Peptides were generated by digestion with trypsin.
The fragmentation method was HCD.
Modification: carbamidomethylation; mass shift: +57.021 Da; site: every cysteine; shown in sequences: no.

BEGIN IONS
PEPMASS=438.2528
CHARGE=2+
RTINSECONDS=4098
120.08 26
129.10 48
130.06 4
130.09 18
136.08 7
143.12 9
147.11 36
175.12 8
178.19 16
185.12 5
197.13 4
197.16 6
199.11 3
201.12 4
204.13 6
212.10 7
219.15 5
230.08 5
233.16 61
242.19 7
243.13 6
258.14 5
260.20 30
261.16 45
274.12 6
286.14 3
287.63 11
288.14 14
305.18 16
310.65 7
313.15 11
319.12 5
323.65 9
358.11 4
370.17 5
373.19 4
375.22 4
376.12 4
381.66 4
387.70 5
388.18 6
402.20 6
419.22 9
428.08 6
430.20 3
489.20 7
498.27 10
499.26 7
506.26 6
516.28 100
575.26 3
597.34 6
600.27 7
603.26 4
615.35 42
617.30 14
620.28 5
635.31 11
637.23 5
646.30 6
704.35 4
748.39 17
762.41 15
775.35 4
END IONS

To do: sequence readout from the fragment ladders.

For the precursor at m/z 438.2528 in charge state 2+, the neutral mass is 874.491 Da.

The y ladder begins at 19.018 (water plus a proton) and is read from the C-terminus:
y1 147.11: +128.09 = K
y2 204.13: +57.02 = G
y3 305.18: +101.05 = T
y4 419.22: +114.04 = N
y5 516.28: +97.06 = P
y6 615.35: +99.07 = V
y7 762.41: +147.06 = F
Interval from the last y ion to the full peptide (MH+): 113.09 = L/I

For the matched peptide, IFVPNTGK, the calculated mass is 874.491 Da. Note that the steps do not separate L from I.

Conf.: 0.99
Assignments:
Imm-F	120.08
y1-H2O	129.10
y1-NH3	130.09
y1	147.11
int VP	197.13
y2	204.13
int PN	212.10
a2	233.16
b2	261.16
y3	305.18
int PNT	313.15
int PNTG	370.17
y4-NH3	402.20
y4	419.22
y5-H2O	498.27
y5	516.28
y6-H2O	597.34
y6	615.35
y7	762.41